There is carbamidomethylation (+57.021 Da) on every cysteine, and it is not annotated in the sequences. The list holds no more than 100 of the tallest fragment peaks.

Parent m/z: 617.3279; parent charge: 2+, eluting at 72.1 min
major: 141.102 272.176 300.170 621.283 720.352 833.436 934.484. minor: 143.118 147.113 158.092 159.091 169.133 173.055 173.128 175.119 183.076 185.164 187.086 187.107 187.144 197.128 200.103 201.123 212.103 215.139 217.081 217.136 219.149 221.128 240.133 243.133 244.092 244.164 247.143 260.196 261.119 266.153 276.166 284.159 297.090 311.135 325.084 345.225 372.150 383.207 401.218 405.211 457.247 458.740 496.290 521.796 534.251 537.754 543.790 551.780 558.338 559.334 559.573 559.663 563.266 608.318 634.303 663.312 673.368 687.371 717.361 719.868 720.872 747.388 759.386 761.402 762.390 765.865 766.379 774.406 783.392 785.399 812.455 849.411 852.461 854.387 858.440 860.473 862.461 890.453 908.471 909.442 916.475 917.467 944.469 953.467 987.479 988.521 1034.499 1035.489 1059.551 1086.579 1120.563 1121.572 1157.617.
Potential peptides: {"LWTLVSEQ(deam)TR": "99%"}
PTMs: deamidation on Q8
Monoisotopic mass: 1232.6401 Da
Share of listed intensity explained: 57%
Bond coverage: 9 of 9
Protein's organism: Homo sapiens
Stretches of unproven order: none
Annotation:
y1 175.119
y2 276.166
y3 405.211
y4 534.251
y5 621.283
y6 720.352
y7 833.436
y8 934.484
y9 1120.563
b2 300.170
b3 401.218
y1-NH3 158.092
y8-H2O 916.475
y8-H2O++ 458.740
y9-H2O++ 551.780
b3-H2O 383.207
b4-H2O 496.290
a2 272.176
precursor-H2O++ 608.318
int VS 187.107
int TL-CO 187.144
int TL-H2O 197.128
int TL 215.139
int SE 217.081
imm W 159.091
y9 isotope 1121.572

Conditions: The sample under study is from Homo sapiens. Sample details: strain: NB4; material: cells; medium: RPMI-1640; method: label-free nanoLC-MS/MS, Q Exactive, Top10 HCD. Protease for the digest: trypsin. Fragmentation | HCD.